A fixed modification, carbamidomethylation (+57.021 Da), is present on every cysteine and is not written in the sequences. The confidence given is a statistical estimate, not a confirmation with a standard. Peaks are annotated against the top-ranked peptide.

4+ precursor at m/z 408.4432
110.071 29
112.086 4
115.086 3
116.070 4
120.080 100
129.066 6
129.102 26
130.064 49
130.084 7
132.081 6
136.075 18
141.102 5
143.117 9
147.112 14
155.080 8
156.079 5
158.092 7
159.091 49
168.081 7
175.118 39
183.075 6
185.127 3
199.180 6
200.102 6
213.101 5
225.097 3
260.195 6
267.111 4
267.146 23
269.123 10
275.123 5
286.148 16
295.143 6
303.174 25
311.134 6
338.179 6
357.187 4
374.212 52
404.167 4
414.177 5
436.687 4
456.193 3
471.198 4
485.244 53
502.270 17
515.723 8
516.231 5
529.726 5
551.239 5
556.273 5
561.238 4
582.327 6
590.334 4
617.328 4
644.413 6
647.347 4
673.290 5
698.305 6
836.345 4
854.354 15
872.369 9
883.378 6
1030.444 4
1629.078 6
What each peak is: 175.12 (y1 +R) | 303.17 (y2 +Q) | 374.21 (y3 +A) | 502.27 (y4 +Q) | 295.14 (b2 +FF) | 561.24 (b4 +EH) | 698.31 (b5 +H) | 872.37 (b7 +SS) | 436.69 (b7^2) | 529.73 (b8^2 +W) | 158.09 (y1-17) | 286.15 (y2-17) | 357.19 (y3-17) | 485.24 (y4-17) | 556.27 (y5-17) | 854.35 (b7-18) | 267.15 (a2) | 200.10 (internal AQ) | 225.10 (internal HS) | 275.12 (internal HH) | 404.17 (internal EHH) | 414.18 (internal FEH) | 110.07 (H immonium) | 112.09 (R-17 immonium) | 120.08 (F immonium) | 159.09 (W immonium)
Top hit: FFEHHSSWAQAQR (confidence 0.99)
Chemical formula: C74H99N23O20; Theoretical neutral mass: 1629.7437 Da; Intensity explained: 63%; Backbone bonds with an ion: 9 of 12; Source protein: C-type mannose receptor 2 (Mrc2, Q64449)

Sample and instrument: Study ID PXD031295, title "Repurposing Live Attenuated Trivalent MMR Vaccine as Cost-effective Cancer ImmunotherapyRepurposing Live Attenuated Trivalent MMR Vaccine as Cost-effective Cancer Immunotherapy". The specimen is from Mus musculus. The sample: strain: Hepa 1-6 syngeneic tumor; material: tumor tissue, formalin-fixed paraffin-embedded. The protease here was trypsin. Spectra from Orbitrap Exploris 480.